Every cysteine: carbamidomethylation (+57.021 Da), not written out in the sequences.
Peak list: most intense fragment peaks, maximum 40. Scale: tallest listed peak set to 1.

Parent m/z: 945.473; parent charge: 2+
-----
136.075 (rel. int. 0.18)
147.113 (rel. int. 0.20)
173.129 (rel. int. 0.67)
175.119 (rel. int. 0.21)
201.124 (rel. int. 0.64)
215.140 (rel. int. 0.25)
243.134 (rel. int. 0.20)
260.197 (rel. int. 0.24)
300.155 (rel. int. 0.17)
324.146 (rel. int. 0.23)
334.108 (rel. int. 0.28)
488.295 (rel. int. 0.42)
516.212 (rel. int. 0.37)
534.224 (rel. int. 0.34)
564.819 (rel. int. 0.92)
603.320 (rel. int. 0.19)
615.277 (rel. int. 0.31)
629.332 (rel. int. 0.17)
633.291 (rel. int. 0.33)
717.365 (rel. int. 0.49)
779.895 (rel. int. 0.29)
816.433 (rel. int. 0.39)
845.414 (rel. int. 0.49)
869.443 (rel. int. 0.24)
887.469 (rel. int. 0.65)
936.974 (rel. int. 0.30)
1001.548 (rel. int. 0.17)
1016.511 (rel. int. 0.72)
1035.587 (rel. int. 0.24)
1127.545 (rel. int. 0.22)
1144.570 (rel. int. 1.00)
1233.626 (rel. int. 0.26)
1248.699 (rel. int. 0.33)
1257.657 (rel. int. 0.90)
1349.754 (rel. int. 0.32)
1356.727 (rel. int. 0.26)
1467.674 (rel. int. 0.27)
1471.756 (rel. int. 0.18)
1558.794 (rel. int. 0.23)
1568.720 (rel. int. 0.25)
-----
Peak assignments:
y1 +K	147.113
y4 +ANR	488.295
y5 +D	603.320
y6 +N	717.365
y7 +V	816.433
y8 +A	887.469
y9 +E	1016.511
y10 +Q	1144.570
y11 +L	1257.657
y11++	629.332
y12 +V	1356.727
y13 +D	1471.756
y14 +S	1558.794
y14++	779.895
y15++ +M	845.414
b2 +SI	201.124
b5 +MSD	534.224
b6 +V	633.291
y10-NH3	1127.545
b5-H2O	516.212
b6-H2O	615.277
a2	173.129
internal-EAV	300.155
internal-MSD	334.108
Candidate peptides:
- SIMSDVLQEAVNDANRK (very strong)
Explained intensity: 68% | Bonds covered: 13 of 16 | Order not fixed by the main ion series: S1-I2, A14-R16

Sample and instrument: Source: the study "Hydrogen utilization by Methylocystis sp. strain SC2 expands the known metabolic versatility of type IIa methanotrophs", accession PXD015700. The sample is from Methylocystis hydrogenophila. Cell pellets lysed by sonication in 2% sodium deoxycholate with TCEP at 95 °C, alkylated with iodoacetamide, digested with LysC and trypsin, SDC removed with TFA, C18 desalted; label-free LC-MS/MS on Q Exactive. The sample: strain: SC2; material: cells. Proteins were subjected to digestion with trypsin. MS/MS acquired on Q Exactive.